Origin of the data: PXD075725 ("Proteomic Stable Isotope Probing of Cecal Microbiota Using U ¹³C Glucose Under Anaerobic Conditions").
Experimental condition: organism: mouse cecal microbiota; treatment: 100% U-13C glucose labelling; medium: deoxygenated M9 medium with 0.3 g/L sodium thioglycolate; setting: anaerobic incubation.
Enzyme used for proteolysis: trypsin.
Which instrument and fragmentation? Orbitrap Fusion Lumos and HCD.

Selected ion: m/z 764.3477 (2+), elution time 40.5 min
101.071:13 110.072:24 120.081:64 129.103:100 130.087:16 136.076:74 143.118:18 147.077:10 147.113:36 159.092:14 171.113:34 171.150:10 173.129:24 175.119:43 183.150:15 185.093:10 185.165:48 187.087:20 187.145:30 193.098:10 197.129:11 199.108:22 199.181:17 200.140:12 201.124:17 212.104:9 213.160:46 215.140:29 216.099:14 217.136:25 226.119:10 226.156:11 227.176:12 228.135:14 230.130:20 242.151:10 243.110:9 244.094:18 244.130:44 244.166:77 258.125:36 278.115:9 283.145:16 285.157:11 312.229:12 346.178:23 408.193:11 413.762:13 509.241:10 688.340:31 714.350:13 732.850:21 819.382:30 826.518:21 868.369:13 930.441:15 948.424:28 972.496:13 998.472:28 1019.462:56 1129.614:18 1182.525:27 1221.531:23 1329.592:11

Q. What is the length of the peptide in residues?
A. Length: 14 residues.

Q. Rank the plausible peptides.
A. TPFYAEMGGQVGDR
Confidence: 0.99

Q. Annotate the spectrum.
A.
| m/z | ion |
|---|---|
| 101.071 | imm(Q) |
| 120.081 | imm(F) |
| 136.076 | imm(Y) |
| 171.113 | a2 |
| 175.119 | y1 |
| 199.108 | b2 |
| 243.110 | internal GGQ |
| 285.157 | internal GQV |
| 346.178 | b3 |
| 408.193 | internal PFY |
| 509.241 | b4 |
| 688.340 | y7 |
| 819.382 | y8 |
| 948.424 | y9 |
| 1019.462 | y10 |
| 1182.525 | y11 |
| 1221.531 | b12-NH3 |
| 1329.592 | y12 |

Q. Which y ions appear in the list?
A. y1, y7, y8, y9, y10, y11 and y12.